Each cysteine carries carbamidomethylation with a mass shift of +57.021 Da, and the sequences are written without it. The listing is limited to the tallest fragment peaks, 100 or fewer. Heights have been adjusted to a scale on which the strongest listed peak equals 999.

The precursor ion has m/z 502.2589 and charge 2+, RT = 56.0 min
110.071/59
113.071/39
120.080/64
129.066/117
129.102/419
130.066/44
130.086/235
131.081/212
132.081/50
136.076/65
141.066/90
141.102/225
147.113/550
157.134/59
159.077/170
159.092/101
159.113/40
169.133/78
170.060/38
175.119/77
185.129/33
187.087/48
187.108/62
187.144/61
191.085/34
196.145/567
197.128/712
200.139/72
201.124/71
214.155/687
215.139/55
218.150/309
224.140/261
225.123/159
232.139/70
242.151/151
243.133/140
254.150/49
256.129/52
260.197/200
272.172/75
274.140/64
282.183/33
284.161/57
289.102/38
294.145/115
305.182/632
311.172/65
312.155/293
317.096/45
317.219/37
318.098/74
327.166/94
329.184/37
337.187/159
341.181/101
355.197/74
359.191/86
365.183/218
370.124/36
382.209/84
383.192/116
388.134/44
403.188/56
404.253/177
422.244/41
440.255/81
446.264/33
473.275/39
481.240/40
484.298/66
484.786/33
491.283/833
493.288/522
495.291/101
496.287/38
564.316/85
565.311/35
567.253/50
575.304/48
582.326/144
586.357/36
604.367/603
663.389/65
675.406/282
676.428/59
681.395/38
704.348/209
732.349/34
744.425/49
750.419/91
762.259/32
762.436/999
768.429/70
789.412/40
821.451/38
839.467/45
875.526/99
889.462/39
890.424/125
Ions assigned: y1-H2O+ = 129.102, y1-NH3+ = 130.086, y1+ = 147.113, imm W = 159.092, y2-H2O+ = 200.139, y2-NH3+ = 201.124, y2+ = 218.150, y3+ = 317.219, y4+ = 446.264, y5+ = 575.304, y6+ = 704.348, y7+ = 890.424
Match: LWEEEVAK
Reliability: good
PTMs: none
Theoretical neutral mass: 1002.5022 Da
Error: +1.0 ppm
Explained intensity: 15%
Bond coverage: 7 of 7
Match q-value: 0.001
Residues the ladder does not order: none
Probably co-isolated: QLSALSVSAK, charge 2, m/z 502.29; its peaks: b2+ = 242.151, y3+ = 305.182, b3+ = 329.184, y4+ = 404.253, y5+ = 491.283, y6+ = 604.367, y7+ = 675.406, y8+ = 762.436, y9+ = 875.526

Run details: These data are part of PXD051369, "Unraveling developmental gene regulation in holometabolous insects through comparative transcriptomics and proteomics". The sample under study is from Bombyx mori. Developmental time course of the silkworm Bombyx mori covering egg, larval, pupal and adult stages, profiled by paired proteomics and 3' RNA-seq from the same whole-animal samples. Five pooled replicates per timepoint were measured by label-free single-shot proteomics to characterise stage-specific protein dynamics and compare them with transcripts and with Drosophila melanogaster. Experimental condition: material: whole animal; time: egg, freshly laid (white); stage: egg. Proteolytic enzyme: trypsin. Recorded with HCD fragmentation (instrument: Orbitrap Exploris 480).